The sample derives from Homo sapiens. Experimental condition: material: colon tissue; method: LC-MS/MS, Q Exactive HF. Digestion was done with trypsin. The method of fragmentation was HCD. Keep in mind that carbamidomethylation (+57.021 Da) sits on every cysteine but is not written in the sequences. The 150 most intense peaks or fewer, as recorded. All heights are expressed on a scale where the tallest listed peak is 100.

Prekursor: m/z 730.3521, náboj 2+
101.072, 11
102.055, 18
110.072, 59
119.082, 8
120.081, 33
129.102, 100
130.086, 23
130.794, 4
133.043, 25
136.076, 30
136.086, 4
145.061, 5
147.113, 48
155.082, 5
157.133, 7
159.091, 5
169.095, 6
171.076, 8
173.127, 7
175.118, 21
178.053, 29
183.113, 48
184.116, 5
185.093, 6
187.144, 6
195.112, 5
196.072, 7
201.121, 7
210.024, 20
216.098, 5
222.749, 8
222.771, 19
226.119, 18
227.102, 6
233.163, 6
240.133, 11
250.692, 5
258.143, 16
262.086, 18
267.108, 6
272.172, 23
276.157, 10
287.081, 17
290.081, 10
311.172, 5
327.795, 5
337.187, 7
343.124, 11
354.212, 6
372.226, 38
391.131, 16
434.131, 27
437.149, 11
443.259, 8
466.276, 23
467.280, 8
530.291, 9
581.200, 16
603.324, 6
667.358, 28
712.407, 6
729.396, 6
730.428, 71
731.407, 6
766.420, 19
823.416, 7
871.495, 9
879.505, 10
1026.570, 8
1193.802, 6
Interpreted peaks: 147.113 [y1 +K]; 372.226 [y3 +PQ]; 443.259 [y4 +A]; 530.291 [y5 +S]; 667.358 [y6 +H]; 766.420 [y7 +V]; 879.505 [y8 +I]; 1026.570 [y9 +F]; 145.061 [b1 +[+43.0058]-T]; 434.131 [b3 +CE]; 581.200 [b4 +F]; 129.102 [y1-H2O]; 130.086 [y1-NH3]; 258.143 [y2-NH3]; 354.212 [y3-H2O]; 287.081 [b2-H2O]; 437.149 [int(CEF)]; 101.072 [Imm-Q]; 102.055 [Imm-E]; 110.072 [Imm-H]; 120.081 [Imm-F]; 133.043 [Imm-C(cam)]
Candidate: [+43.0058]-TCEFIVHSAPQK
Match confidence: 0.99
Not ruled out: nothing close
Modified residues: carbamylation on the N-terminus
Mass error: -2.0 ppm
Share of listed intensity explained: 48%
Cleavages seen: 9 of 11
Taxon: Homo sapiens